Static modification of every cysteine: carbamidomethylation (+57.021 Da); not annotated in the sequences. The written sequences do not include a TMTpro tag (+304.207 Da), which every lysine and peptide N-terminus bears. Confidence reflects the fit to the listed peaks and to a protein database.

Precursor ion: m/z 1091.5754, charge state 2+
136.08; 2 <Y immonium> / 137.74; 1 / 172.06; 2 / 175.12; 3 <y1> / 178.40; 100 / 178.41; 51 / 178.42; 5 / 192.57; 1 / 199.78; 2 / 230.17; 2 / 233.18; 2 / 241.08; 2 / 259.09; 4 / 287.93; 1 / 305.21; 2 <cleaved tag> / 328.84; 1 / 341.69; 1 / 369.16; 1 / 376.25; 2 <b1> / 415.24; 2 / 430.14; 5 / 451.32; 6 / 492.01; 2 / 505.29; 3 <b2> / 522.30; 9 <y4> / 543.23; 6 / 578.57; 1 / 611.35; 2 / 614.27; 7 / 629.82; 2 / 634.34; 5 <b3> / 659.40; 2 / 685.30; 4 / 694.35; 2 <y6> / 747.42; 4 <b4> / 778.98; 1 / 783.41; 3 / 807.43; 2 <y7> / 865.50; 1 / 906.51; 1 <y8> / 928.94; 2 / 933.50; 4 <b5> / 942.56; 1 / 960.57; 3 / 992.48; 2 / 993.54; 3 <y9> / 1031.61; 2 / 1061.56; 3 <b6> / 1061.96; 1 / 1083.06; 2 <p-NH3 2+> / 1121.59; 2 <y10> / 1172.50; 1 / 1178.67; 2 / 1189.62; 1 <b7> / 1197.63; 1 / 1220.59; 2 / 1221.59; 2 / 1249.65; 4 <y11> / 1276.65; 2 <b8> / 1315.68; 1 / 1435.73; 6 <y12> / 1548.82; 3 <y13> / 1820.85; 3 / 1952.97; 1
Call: AEEIWQQSVIGDYLAR - confident
Modified residues: only the fixed ones
Bonds covered: 12 of 15
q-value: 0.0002
Neutral mass: 2181.136 Da

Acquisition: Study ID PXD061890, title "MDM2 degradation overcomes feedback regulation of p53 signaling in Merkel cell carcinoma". Sample source (organism): Homo sapiens. The protease here was trypsin. Mass spectrometer: Orbitrap Fusion Lumos. Fragmentation method: HCD.